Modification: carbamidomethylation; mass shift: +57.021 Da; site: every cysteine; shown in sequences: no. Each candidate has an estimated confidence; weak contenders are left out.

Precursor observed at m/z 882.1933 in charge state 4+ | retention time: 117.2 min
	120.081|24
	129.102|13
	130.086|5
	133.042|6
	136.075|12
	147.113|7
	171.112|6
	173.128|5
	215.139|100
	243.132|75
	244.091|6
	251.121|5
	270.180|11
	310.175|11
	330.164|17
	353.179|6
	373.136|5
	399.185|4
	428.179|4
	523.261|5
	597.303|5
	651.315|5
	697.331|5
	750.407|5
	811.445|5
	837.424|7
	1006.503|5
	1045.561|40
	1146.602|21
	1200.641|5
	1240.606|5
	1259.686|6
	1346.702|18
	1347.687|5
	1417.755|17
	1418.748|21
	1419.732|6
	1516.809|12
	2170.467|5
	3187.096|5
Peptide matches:
  IESSSPSLANGHTLDLNCLVASLTPHTITWYK (90%)
Monoisotopic mass: 3524.7610 Da
Intensity explained: 78%
Cleavages seen: 13 of 31
Source protein: Heparan sulfate proteoglycan 2 (Hspg2, F1LTJ5)
Location: 2554-2585
Protein's organism: Rattus norvegicus
Identified fragments:
ion	m/z
y1-H2O+	129.102
y1-NH3+	130.086
imm(C(cam))	133.042
imm(Y)	136.075
y1+	147.113
int. VA	171.112
a2+	215.139
b2+	243.132
y2+	310.175
b3+	330.164
b4-H2O+	399.185
y4+	597.303
y13-NH3++	750.407
y6+	811.445
y8+	1045.561
y9+	1146.602
y10+	1259.686
y11+	1346.702
y12+	1417.755
y12+ isotope	1418.748
y25++	1419.732
y13+	1516.809

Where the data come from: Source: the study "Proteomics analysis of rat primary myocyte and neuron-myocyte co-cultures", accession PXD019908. Source species: Rattus norvegicus. The protease used was trypsin. Note that the instrument was Q Exactive.